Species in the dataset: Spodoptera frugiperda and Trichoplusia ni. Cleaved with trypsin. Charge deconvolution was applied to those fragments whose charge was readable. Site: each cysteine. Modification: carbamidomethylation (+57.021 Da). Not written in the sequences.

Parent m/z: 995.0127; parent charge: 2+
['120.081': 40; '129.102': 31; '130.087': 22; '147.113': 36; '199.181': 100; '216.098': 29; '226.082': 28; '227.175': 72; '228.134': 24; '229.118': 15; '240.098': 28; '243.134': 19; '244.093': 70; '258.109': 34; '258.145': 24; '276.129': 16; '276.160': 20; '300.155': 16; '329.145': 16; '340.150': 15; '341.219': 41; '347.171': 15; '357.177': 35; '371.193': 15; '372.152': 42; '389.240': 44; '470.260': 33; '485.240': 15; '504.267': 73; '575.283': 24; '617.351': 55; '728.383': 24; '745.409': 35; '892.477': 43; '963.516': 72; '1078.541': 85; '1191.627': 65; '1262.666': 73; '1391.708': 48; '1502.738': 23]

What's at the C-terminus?
Residue: lysine (K).

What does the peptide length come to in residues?
It has 17 residues.

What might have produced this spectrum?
{"LLNEQEALDAFQLDLEK": "almost certain"}

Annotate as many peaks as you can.
120.08 [F immonium], 129.10 [y(1)-H2O], 130.09 [y(1)-NH3], 147.11 [y(1)], 199.18 [a(2)], 216.10 [int NE-CO], 226.08 [int NE-H2O], 227.18 [b(2)], 228.13 [int LN], 229.12 [int LD], 240.10 [int EQ-H2O], 243.13 [int LE], 244.09 [int NE], 258.11 [int EQ], 258.15 [y(2)-H2O], 300.16 [int ALD], 329.15 [int QEA], 341.22 [b(3)], 347.17 [int AFQ], 357.18 [int LNE], 371.19 [int ALDA], 372.15 [int NEQ], 389.24 [y(3)], 470.26 [b(4)], 485.24 [int LNEQ], 504.27 [y(4)], 617.35 [y(5)], 728.38 [y(6)-NH3], 745.41 [y(6)], 892.48 [y(7)], 963.52 [y(8)], 1078.54 [y(9)], 1191.63 [y(10)], 1262.67 [y(11)], 1391.71 [y(12)], 1502.74 [y(13)-NH3]